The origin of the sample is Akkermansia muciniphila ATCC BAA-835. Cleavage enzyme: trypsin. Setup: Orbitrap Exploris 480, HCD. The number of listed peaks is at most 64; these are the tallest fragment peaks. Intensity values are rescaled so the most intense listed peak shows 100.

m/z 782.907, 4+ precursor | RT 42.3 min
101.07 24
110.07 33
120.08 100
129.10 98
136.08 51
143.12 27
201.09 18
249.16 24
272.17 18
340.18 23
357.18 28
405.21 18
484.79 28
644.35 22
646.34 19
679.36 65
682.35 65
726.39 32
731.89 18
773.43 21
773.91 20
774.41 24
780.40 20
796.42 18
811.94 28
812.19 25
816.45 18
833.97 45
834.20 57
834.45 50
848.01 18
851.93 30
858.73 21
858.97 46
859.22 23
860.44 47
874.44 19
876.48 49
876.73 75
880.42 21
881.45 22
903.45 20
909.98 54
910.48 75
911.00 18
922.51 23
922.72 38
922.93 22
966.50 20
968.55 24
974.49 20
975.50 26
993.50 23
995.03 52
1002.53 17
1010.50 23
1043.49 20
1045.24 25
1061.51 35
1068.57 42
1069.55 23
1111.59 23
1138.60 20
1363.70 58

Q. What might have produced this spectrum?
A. IYQASTSELFGLVQEVPQKETTPFYPR
Confidence: 99%
Runners-up: nothing close

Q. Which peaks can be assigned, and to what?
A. y2 272.17, y5 679.36, y5++ 340.18, y6 780.40, y7 881.45, y8 1010.50, y9 1138.60, y11 1363.70, y11++ 682.35, y12++ 731.89, y13++ 796.42, y14++ 860.44, y15++ 909.98, y16++ 966.50, y17++ 995.03, y18++ 1068.57, b3 405.21, b8 880.42, b9 993.50, y14-NH3++ 851.93, a2 249.16, int. VQE 357.18, imm Q 101.07, imm F 120.08, imm Y 136.08, y15++ iso1 910.48

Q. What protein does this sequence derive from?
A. GDP-mannose 4,6-dehydratase (gmd, B2URI9), residues 132 to 158.